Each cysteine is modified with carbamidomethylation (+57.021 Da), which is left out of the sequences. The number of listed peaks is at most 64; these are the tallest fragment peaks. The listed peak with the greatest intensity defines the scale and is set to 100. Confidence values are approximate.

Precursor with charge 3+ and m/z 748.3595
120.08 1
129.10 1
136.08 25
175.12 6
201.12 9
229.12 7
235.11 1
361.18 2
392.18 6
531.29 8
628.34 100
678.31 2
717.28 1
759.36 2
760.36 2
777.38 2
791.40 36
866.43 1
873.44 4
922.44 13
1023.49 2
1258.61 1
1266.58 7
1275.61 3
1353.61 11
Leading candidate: DLYANTVLSGGT(+27.99)TMYPGIADR
ID confidence: 75%
Close rivals: DLYANTVLSGGTT(+27.99)MYPGIADR [5%]; DLYANTVLS(+27.99)GGTTMYPGIADR [5%]
The fragments leave the site open.
Observed mass: 2242.057 Da
Fragment annotation for the first candidate: 136.08 (immonium Y); 175.12 (y1); 201.12 (a2); 229.12 (b2); 235.11 (int. YA); 361.18 (y3); 392.18 (b3); 531.29 (y5); 628.34 (y6); 678.31 (b6); 759.36 (b7-18); 760.36 (b7-17); 777.38 (b7); 791.40 (y7); 873.44 (b8-17); 922.44 (y8); 1023.49 (y9); 1266.58 (y12); 1353.61 (y13)

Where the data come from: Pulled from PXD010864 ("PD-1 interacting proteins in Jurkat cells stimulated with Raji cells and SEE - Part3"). The sample derives from Homo sapiens. Sample details: strain: Jurkat T cells with Raji B cells; material: cell lysate; extract: Strep-Tactin affinity purification of PD-1 complexes. The digesting enzyme was trypsin. The mass spectrometer used for acquisition was Orbitrap Fusion Lumos. The software merged each recognised isotope cluster into one peak at charge 1.